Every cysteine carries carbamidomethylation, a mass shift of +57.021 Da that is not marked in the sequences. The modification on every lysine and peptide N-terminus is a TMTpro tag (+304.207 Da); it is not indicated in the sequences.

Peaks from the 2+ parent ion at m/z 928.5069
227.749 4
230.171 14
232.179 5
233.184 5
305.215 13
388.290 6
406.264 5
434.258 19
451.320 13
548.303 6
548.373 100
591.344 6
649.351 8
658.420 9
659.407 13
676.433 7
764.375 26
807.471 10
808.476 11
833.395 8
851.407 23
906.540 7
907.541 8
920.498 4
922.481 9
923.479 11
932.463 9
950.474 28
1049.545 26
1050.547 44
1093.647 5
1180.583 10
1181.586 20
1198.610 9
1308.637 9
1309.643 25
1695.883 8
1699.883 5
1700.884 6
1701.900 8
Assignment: ENTDSVVMQPK
Certainty: 99%
Molecular formula: C67[13C]14H136N16[15N]4O26S
Error: -0.8 ppm
Bond coverage: 10 of 10
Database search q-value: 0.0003
Neutral mass: 1854.999 Da
Assignments:
227.749 4 none
230.171 14 none
232.179 5 none
233.184 5 none
305.215 13 cleaved tag
388.290 6 none
406.264 5 a1
434.258 19 b1
451.320 13 y1
548.303 6 b2
548.373 100 y2
591.344 6 none
649.351 8 b3
658.420 9 y3-H2O
659.407 13 y3-NH3
676.433 7 y3
764.375 26 b4
807.471 10 y4
808.476 11 none
833.395 8 b5-H2O
851.407 23 b5
906.540 7 y5
907.541 8 y5+i
920.498 4 none
922.481 9 a6
923.479 11 a6+i
932.463 9 b6-H2O
950.474 28 b6
1049.545 26 b7
1050.547 44 none
1093.647 5 none
1180.583 10 b8
1181.586 20 none
1198.610 9 none
1308.637 9 b9
1309.643 25 none
1695.883 8 none
1699.883 5 none
1700.884 6 none
1701.900 8 none

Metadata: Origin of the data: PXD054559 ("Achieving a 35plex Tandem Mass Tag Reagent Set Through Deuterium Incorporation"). The biological source of the sample is Homo sapiens. Recorded for this sample: material: cells. Protease used: trypsin. The peptide ions were fragmented by HCD.